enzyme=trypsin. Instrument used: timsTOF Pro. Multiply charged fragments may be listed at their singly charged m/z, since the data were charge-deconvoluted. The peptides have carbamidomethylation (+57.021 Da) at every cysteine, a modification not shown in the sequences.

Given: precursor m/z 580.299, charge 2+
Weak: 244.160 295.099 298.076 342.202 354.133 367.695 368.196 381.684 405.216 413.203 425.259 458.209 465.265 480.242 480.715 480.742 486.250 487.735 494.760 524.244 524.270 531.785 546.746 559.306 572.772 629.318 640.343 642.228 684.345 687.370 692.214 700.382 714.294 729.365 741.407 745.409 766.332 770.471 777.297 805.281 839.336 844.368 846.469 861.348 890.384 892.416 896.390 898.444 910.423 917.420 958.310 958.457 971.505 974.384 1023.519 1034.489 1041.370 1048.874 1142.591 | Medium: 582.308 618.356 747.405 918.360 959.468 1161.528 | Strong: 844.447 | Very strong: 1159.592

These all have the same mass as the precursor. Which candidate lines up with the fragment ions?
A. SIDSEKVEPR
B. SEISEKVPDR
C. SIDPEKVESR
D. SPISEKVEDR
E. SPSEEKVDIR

Candidate C: SIDPEKVESR. Matched b and y ions per candidate: 3 for A, 0 for B, 7 for C, 1 for D and 0 for E.

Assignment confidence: 98%
Assignments: [(413.20, "b4"), (480.24, "y8++"), (524.24, "b5-H2O"), (618.36, "y5"), (747.41, "y6"), (844.45, "y7"), (898.44, "b8"), (959.47, "y8"), (1159.59, "precursor")]